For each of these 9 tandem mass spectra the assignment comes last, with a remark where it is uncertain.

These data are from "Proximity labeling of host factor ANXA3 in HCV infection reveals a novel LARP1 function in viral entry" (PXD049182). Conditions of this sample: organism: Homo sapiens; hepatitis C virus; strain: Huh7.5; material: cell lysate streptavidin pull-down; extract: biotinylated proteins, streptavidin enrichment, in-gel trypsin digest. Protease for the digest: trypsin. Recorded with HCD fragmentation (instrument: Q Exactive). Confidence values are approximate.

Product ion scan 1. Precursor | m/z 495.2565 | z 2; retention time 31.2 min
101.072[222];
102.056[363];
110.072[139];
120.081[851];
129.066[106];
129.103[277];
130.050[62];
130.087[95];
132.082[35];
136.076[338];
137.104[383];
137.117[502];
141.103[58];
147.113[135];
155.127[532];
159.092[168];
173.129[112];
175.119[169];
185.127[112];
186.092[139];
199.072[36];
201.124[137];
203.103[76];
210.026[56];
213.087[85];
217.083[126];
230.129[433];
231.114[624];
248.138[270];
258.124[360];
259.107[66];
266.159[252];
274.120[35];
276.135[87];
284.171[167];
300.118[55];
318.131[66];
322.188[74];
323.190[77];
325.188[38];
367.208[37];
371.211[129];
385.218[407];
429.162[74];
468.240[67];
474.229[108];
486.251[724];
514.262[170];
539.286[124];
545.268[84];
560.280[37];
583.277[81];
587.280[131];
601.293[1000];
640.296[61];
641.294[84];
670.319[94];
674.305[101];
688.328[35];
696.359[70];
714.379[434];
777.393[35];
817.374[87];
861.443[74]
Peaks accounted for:
* 155.127 = y1 +K(+8.01)
* 284.171 = y2 +E
* 385.218 = y3 +T
* 514.262 = y4 +E
* 601.293 = y5 +S
* 714.379 = y6 +L
* 861.443 = y7 +F
* 276.135 = b2 +QF
* 137.117 = y1-H2O
* 266.159 = y2-H2O
* 367.208 = y3-H2O
* 583.277 = y5-H2O
* 696.359 = y6-H2O
* 258.124 = b2-H2O
* 259.107 = b2-NH3
* 371.211 = b3-H2O
* 587.280 = b5-H2O
* 688.328 = b6-H2O
* 817.374 = b7-H2O
* 101.072 = a1
* 248.138 = a2
* 486.251 = p-H2O^2
* 173.129 = int. LS-CO
* 199.072 = int. SE-H2O
* 201.124 = int. LS
* 217.083 = int. SE
* 300.118 = int. SET-H2O
* 318.131 = int. SET
* 102.056 = Imm-E
* 120.081 = Imm-F
Top hit: QFLSETEK(+8.01), probability 99%
Molecular formula: C37[13C]6H68N8[15N]2O16 | Theoretical neutral mass: 988.4957 Da | Intensity explained: 62% | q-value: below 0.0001

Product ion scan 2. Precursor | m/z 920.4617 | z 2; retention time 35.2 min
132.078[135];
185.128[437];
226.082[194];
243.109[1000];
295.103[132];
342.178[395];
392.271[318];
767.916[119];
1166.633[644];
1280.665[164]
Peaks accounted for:
* 185.128 = y1 +R(+10.01)
* 392.271 = y3 +AK(+8.01)
* 1166.633 = y10
* 1280.665 = y11 +N
* 243.109 = b2 +NQ
* 342.178 = b3 +V
* 226.082 = b2-NH3
Top hit: NQVAM(+15.99)NPTNTVFDAK(+8.01)R(+10.01), probability 90%
Molecular formula: C64[13C]12H124N18[15N]6O26S | Theoretical neutral mass: 1838.9064 Da | Intensity explained: 89% | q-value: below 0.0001

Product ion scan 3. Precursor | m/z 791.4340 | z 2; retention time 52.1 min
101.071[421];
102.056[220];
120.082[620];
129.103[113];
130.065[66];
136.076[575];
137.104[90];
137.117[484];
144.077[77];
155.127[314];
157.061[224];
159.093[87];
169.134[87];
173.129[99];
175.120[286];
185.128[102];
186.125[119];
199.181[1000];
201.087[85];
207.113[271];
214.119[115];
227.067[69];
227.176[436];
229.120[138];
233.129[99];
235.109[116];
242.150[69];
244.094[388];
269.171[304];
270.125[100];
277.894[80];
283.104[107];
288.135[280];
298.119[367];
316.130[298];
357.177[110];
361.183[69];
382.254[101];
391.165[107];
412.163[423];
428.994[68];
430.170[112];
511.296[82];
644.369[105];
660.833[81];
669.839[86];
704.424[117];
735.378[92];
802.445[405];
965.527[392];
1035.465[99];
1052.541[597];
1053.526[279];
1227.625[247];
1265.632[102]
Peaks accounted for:
* 155.127 = y1 +K(+8.01)
* 269.171 = y2 +N
* 382.254 = y3 +L
* 511.296 = y4 +E
* 704.424 = y6 +GK(+8.01)
* 965.527 = y8 +FN
* 1227.625 = y10 +DF
* 227.176 = b2 +LL
* 137.117 = y1-H2O
* 669.839 = y11-NH3^2
* 199.181 = a2
* 357.177 = int. LQD
* 101.071 = Imm-Q
* 102.056 = Imm-E
* 120.082 = Imm-F
Top hit: LLQDFFNGK(+8.01)ELNK(+8.01), probability 99%
Molecular formula: C60[13C]12H112N14[15N]4O21 | Theoretical neutral mass: 1580.8533 Da | Intensity explained: 41% | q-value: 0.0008

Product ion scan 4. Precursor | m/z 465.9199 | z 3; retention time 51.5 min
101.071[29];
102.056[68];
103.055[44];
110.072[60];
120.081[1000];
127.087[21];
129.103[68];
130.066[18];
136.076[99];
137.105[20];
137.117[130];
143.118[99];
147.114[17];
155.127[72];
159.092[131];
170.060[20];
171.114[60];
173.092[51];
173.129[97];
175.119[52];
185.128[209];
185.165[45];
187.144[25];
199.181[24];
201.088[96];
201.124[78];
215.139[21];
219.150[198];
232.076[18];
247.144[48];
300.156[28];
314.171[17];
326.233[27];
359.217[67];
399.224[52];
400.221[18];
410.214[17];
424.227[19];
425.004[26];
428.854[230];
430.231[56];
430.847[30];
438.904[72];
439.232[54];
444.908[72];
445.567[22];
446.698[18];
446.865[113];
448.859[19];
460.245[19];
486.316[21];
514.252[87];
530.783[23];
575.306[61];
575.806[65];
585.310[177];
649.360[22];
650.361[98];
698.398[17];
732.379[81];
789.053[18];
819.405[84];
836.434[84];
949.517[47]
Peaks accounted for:
* 185.128 = y1 +R(+10.01)
* 300.156 = y2 +D
* 399.224 = y3 +V
* 514.252 = y4 +D
* 650.361 = y5 +K(+8.01)
* 836.434 = y6 +W
* 949.517 = y7 +L
* 575.306 = y9^2 +AE
* 247.144 = b2 +FV
* 819.405 = y6-NH3
* 410.214 = y6-NH3^2
* 530.783 = y8-H2O^2
* 219.150 = a2
* 460.245 = p-NH3^3
* 143.118 = int. VA-CO
* 171.114 = int. VA
* 173.092 = int. AE-CO
* 201.088 = int. AE
* 314.171 = int. AEL
* 102.056 = Imm-E
* 120.081 = Imm-F
* 159.092 = Imm-W
* 575.806 = y9^2+i
Top hit: FVAELWK(+8.01)DVDR(+10.01), probability 99%
Molecular formula: C52[13C]12H96N10[15N]6O18 | Theoretical neutral mass: 1394.7313 Da | Intensity explained: 55% | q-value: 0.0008

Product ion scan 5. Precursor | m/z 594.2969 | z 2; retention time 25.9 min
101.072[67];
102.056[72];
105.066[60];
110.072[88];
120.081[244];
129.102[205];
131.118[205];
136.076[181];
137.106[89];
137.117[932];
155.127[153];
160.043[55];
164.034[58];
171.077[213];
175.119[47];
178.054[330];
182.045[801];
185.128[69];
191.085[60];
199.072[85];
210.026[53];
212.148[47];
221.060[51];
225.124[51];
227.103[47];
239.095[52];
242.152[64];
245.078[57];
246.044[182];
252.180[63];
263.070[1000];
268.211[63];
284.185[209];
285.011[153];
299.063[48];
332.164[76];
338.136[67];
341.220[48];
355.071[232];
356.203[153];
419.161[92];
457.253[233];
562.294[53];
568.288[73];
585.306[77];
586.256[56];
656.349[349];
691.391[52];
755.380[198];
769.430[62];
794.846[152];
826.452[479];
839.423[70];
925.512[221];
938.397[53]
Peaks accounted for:
* 155.127 = y1 +K(+8.01)
* 212.148 = y2 +G
* 356.203 = y4 +GS
* 457.253 = y5 +T
* 585.306 = y6 +Q
* 656.349 = y7 +A
* 769.430 = y8 +I
* 826.452 = y9 +G
* 263.070 = b2 +DM(+15.99)
* 419.161 = b4 +VG
* 137.117 = y1-H2O
* 568.288 = y6-NH3
* 199.072 = b2-CH4SO
* 562.294 = p-CH4SO^2
* 242.152 = int. GIA
* 341.220 = int. VGIA
* 101.072 = Imm-Q
Top hit: DM(+15.99)VGIAQTGSGK(+8.01), probability 99%
Molecular formula: C41[13C]6H82N12[15N]2O19S | Theoretical neutral mass: 1186.5743 Da | Intensity explained: 44% | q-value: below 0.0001

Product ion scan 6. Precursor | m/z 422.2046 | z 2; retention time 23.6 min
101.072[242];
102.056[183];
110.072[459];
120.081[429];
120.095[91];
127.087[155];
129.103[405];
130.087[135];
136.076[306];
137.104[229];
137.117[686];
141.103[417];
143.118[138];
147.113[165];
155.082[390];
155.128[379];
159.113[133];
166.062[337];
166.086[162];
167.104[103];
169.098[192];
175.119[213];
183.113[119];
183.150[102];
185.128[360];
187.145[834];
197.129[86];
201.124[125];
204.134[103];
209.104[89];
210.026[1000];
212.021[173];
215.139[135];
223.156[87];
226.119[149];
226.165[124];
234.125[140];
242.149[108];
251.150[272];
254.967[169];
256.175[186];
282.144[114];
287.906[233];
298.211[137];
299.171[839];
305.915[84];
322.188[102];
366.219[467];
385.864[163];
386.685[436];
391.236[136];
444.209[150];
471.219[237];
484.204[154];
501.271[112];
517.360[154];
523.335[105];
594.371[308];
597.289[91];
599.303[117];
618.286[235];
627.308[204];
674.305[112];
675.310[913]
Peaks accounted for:
* 185.128 = y1 +R(+10.01)
* 299.171 = y2 +N
* 471.219 = y4 +GD
* 618.286 = y5 +F
* 675.310 = y6 +G
* 386.685 = y7^2 +P
* 169.098 = b2 +AP
* 226.119 = b3 +G
* 282.144 = y2-NH3
* 141.103 = a2
* 120.081 = Imm-F
Top hit: APGFGDNR(+10.01), probability 99%
Molecular formula: C29[13C]6H52N8[15N]4O12 | Theoretical neutral mass: 842.3910 Da | Intensity explained: 27% | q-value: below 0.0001

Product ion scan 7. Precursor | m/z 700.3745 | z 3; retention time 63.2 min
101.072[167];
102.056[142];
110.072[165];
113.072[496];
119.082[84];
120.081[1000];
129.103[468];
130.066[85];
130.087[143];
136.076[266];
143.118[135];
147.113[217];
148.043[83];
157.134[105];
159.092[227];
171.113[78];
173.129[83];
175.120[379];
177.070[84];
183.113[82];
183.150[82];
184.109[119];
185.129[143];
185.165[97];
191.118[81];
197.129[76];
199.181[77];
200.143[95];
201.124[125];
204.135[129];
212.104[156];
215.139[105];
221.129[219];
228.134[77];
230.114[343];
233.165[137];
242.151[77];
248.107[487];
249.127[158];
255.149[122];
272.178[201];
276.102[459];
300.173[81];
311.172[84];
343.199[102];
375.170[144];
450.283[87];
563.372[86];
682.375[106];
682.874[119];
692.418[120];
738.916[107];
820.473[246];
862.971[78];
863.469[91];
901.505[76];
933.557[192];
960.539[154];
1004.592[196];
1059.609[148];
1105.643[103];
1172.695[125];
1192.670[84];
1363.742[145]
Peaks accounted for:
* 175.120 = y1 +R
* 450.283 = y3 +FK
* 563.372 = y4 +L
* 692.418 = y5 +E
* 820.473 = y6 +Q
* 933.557 = y7 +I
* 1004.592 = y8 +A
* 1105.643 = y9 +T
* 1192.670 = y10 +S
* 1363.742 = y12 +GN
* 682.375 = y12^2
* 738.916 = y13^2 +I
* 862.971 = y15^2 +TF
* 276.102 = b2 +(+57.02)-M(+15.99)A
* 375.170 = b3 +V
* 212.104 = b2-CH4SO
* 311.172 = b3-CH4SO
* 177.070 = a1
* 248.107 = a2
* 101.072 = Imm-Q
* 102.056 = Imm-E
* 120.081 = Imm-F
* 682.874 = y12^2+i
* 863.469 = y15^2+i
Top hit: (+57.02)-M(+15.99)AVTFIGNSTAIQELFKR, probability 70%

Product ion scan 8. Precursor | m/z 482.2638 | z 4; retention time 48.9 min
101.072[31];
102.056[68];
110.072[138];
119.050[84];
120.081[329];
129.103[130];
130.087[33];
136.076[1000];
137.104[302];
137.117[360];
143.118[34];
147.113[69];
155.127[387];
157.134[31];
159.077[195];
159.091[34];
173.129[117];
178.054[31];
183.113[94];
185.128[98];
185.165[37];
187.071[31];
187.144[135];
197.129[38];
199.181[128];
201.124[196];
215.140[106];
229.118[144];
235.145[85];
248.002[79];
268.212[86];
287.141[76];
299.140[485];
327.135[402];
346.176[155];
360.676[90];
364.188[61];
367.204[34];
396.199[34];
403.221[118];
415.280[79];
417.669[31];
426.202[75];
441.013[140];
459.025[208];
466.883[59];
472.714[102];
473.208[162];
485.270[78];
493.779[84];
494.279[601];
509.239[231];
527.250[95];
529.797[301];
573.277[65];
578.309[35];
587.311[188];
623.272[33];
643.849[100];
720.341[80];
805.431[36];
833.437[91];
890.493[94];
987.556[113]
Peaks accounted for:
* 155.127 = y1 +K(+8.01)
* 268.212 = y2 +I
* 415.280 = y3 +F
* 890.493 = y7
* 987.556 = y8 +P
* 494.279 = y8^2
* 529.797 = y9^2 +A
* 587.311 = y10^2 +D
* 643.849 = y11^2 +I
* 327.135 = b2 +YY
* 426.202 = b3 +V
* 527.250 = b4 +T
* 137.117 = y1-H2O
* 485.270 = y8-H2O^2
* 578.309 = y10-H2O^2
* 509.239 = b4-H2O
* 299.140 = a2
* 159.077 = int. DA-CO
* 173.129 = int. VT-CO
* 183.113 = int. VT-H2O
* 187.071 = int. DA
* 187.144 = int. TI-CO
* 197.129 = int. TI-H2O
* 201.124 = int. VT
* 215.140 = int. TI
* 229.118 = int. ID
* 346.176 = int. YVT-H2O
* 364.188 = int. YVT
* 573.277 = int. PGHR(+10.01)D
* 110.072 = Imm-H
* 120.081 = Imm-F
* 136.076 = Imm-Y
Top hit: YYVTIIDAPGHR(+10.01)DFIK(+8.01), probability 99%
Molecular formula: C78[13C]12H134N16[15N]6O24 | Theoretical neutral mass: 1925.0166 Da | Intensity explained: 71% | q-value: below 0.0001

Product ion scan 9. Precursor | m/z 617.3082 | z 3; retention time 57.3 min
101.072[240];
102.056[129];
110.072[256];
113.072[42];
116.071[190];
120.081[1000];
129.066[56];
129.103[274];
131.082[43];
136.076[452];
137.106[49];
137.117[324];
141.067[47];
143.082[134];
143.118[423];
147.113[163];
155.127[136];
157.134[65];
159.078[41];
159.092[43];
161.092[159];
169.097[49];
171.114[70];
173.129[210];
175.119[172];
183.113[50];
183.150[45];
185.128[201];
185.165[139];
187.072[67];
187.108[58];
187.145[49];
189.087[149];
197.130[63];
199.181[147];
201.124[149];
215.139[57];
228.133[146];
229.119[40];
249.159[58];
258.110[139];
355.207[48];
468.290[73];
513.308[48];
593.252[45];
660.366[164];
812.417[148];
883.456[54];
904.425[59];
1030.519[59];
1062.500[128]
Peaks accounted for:
* 155.127 = y1 +K(+8.01)
* 355.207 = y3 +AE
* 468.290 = y4 +I
* 812.417 = y7 +SQE
* 883.456 = y8 +A
* 1030.519 = y9 +F
* 189.087 = b2 +ST
* 593.252 = b6
* 137.117 = y1-H2O
* 161.092 = a2
* 258.110 = int. GEA
* 101.072 = Imm-Q
* 102.056 = Imm-E
* 120.081 = Imm-F
Top hit: STGEAFVQFASQEIAEK(+8.01), probability 95%
Molecular formula: C75[13C]6H124N18[15N]2O29 | Theoretical neutral mass: 1848.8985 Da | Intensity explained: 38% | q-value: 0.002